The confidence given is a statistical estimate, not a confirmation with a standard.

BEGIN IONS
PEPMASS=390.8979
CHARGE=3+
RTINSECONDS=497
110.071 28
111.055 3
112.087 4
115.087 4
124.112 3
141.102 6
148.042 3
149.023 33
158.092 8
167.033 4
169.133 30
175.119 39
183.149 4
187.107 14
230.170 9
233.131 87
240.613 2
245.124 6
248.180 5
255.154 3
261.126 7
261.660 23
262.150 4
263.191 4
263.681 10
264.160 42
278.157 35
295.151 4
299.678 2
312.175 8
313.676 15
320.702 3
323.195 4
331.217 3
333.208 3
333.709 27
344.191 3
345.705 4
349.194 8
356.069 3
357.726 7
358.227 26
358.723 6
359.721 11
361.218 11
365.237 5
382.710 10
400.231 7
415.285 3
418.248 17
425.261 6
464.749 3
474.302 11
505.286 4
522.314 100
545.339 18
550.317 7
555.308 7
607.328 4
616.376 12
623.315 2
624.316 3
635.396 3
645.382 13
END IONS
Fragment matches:
175.119	y1 +R
262.150	y2 +S
361.218	y3 +V
474.302	y4 +I
545.339	y5 +A
616.376	y6 +A
331.217	b1 +(+229.16)-T
418.248	b2 +S
555.308	b3 +H
278.157	b3(2+)
313.676	b4(2+) +A
349.194	b5(2+) +A
158.092	y1-NH3
245.124	y2-NH3
344.191	y3-NH3
110.071	imm H
112.087	imm R-NH3
230.170	intact tag
Assignment: (+229.16)-TSHAAIVSR (firm)
Mods: a TMT 6/10/11-plex tag on the N-terminus; Molecular formula: C47[13C]4H88N15[15N]O15; Calculated mass: 1169.6720 Da; Error: -0.1 ppm; Precursor neutral mass: 1169.672 Da; Order not shown by the fragments: none

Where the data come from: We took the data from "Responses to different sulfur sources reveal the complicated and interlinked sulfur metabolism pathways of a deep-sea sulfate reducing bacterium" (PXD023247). The sample comes from Oceanidesulfovibrio marinus. Recorded for this sample: run type: fraction series; strain: CS1; material: cells. Digestion was done with trypsin. MS/MS on Q Exactive Plus, fragmentation by HCD.